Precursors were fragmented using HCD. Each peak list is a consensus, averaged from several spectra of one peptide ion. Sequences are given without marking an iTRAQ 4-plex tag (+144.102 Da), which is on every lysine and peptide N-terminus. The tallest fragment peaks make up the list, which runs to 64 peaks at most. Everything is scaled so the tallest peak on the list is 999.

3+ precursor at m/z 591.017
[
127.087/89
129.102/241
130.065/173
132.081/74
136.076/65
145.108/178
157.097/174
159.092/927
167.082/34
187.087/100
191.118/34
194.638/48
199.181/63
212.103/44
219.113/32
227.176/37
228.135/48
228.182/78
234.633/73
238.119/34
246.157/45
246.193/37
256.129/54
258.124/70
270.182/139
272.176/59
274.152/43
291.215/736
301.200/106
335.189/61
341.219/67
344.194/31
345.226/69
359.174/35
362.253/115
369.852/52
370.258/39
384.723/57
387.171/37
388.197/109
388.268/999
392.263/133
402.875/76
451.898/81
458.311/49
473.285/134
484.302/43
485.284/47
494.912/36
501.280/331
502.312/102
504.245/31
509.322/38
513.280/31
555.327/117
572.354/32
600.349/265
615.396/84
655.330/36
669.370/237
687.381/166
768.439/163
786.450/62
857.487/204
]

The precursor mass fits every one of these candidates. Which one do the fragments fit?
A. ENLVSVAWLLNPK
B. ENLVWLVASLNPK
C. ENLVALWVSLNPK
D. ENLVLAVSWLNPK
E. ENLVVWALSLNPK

(A)

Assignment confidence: very strong
Ions assigned: 291.22: y1, 388.27: y2, 194.64: y2 2+, 502.31: y3, 615.40: y4, 274.15: b1, 388.20: b2, 501.28: b3, 600.35: b4, 687.38: b5, 786.45: b6, 857.49: b7, 370.26: y2-H2O, 484.30: y3-H2O, 485.28: y3-NH3, 669.37: b5-H2O, 768.44: b6-H2O, 246.16: a1, 473.29: a3, 572.35: a4, 199.18: int. LL-CO, 212.10: int. NP, 227.18: int. LL, 228.14: int. NL, 258.12: int. AW, 341.22: int. LLN, 159.09: immonium W, 145.11: cleaved tag